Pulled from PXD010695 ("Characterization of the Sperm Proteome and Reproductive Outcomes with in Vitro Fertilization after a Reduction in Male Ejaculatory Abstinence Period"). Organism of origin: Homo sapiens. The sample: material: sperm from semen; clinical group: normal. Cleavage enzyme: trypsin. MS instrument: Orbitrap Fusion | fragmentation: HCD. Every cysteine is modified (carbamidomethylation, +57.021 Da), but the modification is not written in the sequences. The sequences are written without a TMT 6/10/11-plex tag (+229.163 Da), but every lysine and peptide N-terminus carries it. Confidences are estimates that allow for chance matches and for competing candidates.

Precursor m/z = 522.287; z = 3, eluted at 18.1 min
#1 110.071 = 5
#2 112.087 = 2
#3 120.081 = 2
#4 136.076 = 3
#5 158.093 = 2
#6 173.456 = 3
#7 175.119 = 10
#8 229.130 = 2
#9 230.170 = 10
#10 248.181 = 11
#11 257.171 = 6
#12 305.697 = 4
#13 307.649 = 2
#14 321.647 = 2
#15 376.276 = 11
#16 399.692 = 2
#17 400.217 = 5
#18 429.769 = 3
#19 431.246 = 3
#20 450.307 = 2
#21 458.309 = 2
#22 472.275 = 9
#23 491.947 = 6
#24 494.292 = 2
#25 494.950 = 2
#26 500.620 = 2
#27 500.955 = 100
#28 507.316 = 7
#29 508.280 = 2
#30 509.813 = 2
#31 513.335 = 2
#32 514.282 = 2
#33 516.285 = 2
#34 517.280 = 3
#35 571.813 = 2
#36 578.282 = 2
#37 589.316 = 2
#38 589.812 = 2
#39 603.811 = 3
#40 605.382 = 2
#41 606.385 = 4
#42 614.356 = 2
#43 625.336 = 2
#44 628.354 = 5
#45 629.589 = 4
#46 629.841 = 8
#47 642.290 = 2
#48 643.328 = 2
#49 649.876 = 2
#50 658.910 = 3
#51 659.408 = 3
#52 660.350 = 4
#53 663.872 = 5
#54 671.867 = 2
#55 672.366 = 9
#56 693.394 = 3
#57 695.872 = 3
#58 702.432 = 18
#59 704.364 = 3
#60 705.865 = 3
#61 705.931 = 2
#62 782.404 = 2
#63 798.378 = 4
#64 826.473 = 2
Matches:
1. SGGM(+15.99)ERPFVLAR, high, 99%
PTMs: oxidation on M4
Molecular formula: C65[13C]4H114N19[15N]O19S
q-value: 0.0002
Species: Homo sapiens
Neutral mass: 1563.839 Da
Fragment matches: 112.087: immonium R-NH3, 120.081: immonium F, 158.093: y1-NH3, 175.119: y1, 229.130: y2-NH3, 230.170: cleaved tag, 429.769: y7++, 431.246: b3, 458.309: y4, 494.292: y8++, 500.955: parent-CH4SO+++, 514.282: b4-CH4SO, 516.285: parent-H2O+++, 578.282: b4, 603.811: b9++, 605.382: y5, 643.328: b5-CH4SO, 660.350: b10++, 695.872: b11++, 702.432: y6